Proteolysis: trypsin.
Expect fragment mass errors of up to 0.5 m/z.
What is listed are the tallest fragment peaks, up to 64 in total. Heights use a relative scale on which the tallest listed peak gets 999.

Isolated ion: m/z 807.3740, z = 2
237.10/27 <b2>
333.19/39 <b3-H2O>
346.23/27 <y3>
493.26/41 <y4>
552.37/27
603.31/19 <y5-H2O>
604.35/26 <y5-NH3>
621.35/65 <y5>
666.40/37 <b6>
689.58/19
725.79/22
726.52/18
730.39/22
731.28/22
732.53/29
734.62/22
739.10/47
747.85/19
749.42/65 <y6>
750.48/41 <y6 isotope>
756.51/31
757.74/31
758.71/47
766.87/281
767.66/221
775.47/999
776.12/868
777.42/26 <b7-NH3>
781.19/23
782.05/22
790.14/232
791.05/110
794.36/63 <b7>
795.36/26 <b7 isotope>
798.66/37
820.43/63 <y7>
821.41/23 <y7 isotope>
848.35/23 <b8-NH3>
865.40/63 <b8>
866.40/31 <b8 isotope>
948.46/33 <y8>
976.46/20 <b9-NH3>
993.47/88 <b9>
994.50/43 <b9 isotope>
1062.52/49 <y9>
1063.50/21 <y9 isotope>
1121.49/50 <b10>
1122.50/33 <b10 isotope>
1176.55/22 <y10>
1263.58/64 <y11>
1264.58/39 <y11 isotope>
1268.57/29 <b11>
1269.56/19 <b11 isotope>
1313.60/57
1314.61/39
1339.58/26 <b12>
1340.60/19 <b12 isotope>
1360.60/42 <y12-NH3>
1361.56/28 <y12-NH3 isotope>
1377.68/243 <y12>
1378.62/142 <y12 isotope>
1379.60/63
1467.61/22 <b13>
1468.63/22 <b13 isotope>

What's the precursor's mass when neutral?
Mass (neutral) 1612.733 Da, computed as (m/z − 1.00728) × 2.

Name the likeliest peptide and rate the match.
HVNSNNQAQQM[Oxidation]AQK - 99%

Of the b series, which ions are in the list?
b2, b6, b7, b8, b9, b10, b11, b12 and b13.

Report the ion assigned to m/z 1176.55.
m/z 1176.55 is y10: the last 10 residues (NNQAQQMAQK), charge 1+.

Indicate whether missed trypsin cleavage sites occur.
Missed cleavages: none.

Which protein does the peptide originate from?
Protein B (P09879, Streptococcus agalactiae), residues 11 to 24 (not unique: other genes encoding it, 4).